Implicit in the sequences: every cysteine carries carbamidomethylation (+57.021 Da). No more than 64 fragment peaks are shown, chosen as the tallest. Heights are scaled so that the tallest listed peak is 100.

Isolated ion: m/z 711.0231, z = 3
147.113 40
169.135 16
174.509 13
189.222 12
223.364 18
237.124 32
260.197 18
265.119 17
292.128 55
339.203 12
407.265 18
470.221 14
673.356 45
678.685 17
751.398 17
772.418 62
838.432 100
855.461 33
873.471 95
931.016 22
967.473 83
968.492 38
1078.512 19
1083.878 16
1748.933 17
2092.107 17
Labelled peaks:
147.113  y1 +K
260.197  y2 +I
407.265  y3 +F
751.398  y6 +TDQ
838.432  y7 +S
967.473  y8 +E
673.356  b7
772.418  b8 +V
873.471  b9 +T
1078.512  y9-NH3
855.461  b9-H2O
237.124  int(TY-CO)
265.119  int(TY)
292.128  int(YQ)
Hits:
  KLGADSTVTYQESTDQFIK | very high
Modifications: none; Formula: C93H147N23O34; Mass error: -0.3 ppm; Intensity explained: 75%; Bond coverage: 9 of 18; Protein match: NAD-dependent alcohol dehydrogenase (adh5, A0A060HK18); Observed mass: 2130.047 Da; Residues the ladder does not order: K1-T7, Y10-Q11, T14-Q16

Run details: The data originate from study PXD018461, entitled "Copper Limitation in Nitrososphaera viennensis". The sample is from Nitrososphaera viennensis EN76. Recorded for this sample: strain: EN76; material: cells; treatment: copper limitation (TETA chelator); time: 13 days; extract: TRIzol protein extract. Peptides were generated by digestion with trypsin. MS/MS acquired on Q Exactive Plus. Fragment peaks have been charge-reduced to 1+ wherever their charge could be determined.